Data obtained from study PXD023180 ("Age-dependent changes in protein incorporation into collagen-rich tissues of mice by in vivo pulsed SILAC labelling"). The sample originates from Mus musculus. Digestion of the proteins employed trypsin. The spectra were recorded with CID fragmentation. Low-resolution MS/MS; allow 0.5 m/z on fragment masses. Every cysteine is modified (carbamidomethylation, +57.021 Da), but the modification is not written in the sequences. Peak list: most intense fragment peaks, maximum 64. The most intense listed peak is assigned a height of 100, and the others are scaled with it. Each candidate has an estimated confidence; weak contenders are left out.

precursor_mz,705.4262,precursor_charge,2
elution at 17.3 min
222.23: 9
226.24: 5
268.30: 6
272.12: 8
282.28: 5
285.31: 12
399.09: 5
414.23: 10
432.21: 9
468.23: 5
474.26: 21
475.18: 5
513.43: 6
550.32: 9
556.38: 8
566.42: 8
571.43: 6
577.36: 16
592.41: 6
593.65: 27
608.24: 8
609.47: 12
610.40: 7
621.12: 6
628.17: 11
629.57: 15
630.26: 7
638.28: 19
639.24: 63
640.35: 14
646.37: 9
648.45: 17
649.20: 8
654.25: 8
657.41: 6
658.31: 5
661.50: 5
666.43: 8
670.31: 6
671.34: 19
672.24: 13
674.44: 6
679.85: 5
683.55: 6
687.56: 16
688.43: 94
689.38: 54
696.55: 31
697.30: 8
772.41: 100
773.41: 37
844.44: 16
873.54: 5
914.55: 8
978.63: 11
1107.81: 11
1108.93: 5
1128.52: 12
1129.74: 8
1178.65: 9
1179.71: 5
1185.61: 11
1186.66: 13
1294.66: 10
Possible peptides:
  K(+6)PAEK(+6)K(+6)PTTEEK(+6) (99%)
Modified residues: a heavy SILAC label on K1, a heavy SILAC label on K5, a heavy SILAC label on K6 and a heavy SILAC label on K12; Molecular formula: C36[13C]24H104N16O21; Theoretical neutral mass: 1408.8367 Da; Share of listed intensity explained: 20%; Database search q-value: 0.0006; Protein: Large ribosomal subunit protein uL4 (Rpl4, Q9D8E6)
Fragment assignments: 282.28: y2; 844.44: y7; 978.63: y8; 1107.81: y9; 1178.65: y10; 638.28: y11++; 432.21: b4; 566.42: b5; 1128.52: b10; 285.31: b3-H2O; 414.23: b4-H2O; 683.55: b6-NH3; 629.57: b11++ or y11-H2O++; 696.55: parent-H2O++; 1108.93: y9 M+1; 1179.71: y10 M+1